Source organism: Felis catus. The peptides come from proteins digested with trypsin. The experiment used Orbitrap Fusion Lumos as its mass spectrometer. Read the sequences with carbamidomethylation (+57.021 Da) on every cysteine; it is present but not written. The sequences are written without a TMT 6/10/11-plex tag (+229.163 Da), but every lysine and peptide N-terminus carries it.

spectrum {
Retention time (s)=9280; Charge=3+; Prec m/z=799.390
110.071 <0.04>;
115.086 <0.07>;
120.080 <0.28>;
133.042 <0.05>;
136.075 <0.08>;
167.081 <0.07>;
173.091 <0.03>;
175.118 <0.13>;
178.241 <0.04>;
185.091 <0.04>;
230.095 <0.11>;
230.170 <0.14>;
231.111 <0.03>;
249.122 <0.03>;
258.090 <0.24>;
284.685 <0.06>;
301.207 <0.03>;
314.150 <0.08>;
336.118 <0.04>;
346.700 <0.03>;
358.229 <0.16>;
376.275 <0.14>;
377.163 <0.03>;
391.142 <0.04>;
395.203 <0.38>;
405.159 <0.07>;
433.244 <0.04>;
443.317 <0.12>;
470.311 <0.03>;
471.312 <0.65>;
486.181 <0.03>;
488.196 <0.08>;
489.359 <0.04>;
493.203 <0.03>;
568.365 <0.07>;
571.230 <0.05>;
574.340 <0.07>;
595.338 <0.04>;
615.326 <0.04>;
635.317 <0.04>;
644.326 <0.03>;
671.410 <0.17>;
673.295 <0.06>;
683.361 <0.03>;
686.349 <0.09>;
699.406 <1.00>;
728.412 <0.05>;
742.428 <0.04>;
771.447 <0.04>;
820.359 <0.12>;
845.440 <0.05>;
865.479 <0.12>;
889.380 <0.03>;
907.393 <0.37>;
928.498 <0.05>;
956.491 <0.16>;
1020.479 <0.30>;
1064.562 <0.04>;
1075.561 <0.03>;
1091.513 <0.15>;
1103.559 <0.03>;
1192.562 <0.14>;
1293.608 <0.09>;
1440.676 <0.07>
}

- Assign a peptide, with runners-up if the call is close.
  AGIPMPCFTTALSFYDGYR
P(correct): 99%

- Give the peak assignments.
  y1 175.118 | y3 395.203 | y5 673.295 | y6 820.359 | y7 907.393 | y8 1020.479 | y9 1091.513 | y10 1192.562 | y11 1293.608 | y12 1440.676 | b1 301.207 | b2 358.229 | b3 471.312 | b4 568.365 | b5 699.406 | b7 956.491 | b8 1103.559 | y4-NH3 493.203 | y7-H2O 889.380 | a3 443.317 | a5 671.410 | a7 928.498 | a8 1075.561 | internal-TA 173.091 | internal-PC-CO 230.095 | internal-FT-H2O 231.111 | internal-FT 249.122 | internal-PC 258.090 | internal-YDG 336.118 | internal-PCF 405.159 | internal-PMPC 486.181 | immonium F 120.080 | immonium C(cam) 133.042 | immonium Y 136.075 | whole tag 230.170